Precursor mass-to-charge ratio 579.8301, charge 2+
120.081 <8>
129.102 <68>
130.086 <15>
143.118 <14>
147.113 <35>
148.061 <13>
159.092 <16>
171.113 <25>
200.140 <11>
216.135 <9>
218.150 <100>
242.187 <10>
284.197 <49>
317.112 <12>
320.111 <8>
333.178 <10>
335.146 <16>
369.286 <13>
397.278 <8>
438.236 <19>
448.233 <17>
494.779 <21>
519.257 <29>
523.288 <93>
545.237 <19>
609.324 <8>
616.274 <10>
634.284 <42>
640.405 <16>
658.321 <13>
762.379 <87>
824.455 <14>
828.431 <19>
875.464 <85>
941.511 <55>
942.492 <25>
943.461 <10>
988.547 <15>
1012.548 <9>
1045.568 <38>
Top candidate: LGIIKDWDAK
Assignment confidence: about even
Lower-ranked matches: IGIIKDWDAK (about even)
Measured neutral mass: 1157.646 Da
Identified fragments under the best match: 218.15 y2, 523.29 y9++, 762.38 y6, 875.46 y7, 129.10 y1-H2O, 941.51 b8, 284.20 b3, 634.28 y5, 1045.57 y9, 147.11 y1, 519.26 y4, 171.11 b2, 494.78 y8++, 438.24 y7++, 545.24 internal KDWD, 159.09 W immonium, 640.41 b6, 130.09 y1-NH3, 988.55 y8, 143.12 a2, 369.29 a4, 200.14 y2-H2O, 616.27 y5-H2O, 242.19 internal IK, 333.18 y3, 1012.55 b9, 397.28 b4

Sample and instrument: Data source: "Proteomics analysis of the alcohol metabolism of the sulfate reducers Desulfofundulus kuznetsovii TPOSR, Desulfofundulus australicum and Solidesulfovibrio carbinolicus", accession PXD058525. Sample details: organism: Desulfofundulus kuznetsovii; strain: TPOSR; material: cells; genotype: wild type; treatment: electron donor: lactate (control); dose: 20 mM; time: mid-exponential phase; setting: 55 °C. The proteins had been digested by trypsin. Fragment spectra were generated by HCD and measured on Orbitrap Exploris 480.